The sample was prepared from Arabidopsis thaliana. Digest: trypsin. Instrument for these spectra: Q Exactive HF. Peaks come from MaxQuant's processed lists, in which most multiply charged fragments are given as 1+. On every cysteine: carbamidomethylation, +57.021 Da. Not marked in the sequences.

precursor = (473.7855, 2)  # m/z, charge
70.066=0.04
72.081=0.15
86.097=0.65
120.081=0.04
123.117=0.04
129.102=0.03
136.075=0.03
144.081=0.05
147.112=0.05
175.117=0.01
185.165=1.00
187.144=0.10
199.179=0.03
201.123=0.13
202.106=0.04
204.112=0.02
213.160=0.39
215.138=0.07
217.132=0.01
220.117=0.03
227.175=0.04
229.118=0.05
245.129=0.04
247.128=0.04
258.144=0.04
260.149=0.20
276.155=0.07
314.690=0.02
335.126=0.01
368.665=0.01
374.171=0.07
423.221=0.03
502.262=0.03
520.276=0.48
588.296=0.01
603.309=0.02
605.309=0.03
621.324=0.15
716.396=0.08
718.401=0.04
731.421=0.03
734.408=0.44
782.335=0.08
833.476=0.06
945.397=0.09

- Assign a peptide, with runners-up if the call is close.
  LVLTPFEK - high

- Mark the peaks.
  147.112: y1 | 276.155: y2 | 423.221: y3 | 520.276: y4 | 621.324: y5 | 734.408: y6 | 833.476: y7 | 213.160: b2 | 129.102: y1-H2O | 258.144: y2-H2O | 502.262: y4-H2O | 603.309: y5-H2O | 716.396: y6-H2O | 185.165: a2 | 187.144: internal-LT-CO | 215.138: internal-LT | 217.132: internal-PF-CO | 245.129: internal-PF | 374.171: internal-PFE | 70.066: immonium P | 72.081: immonium V | 86.097: immonium L/I | 120.081: immonium F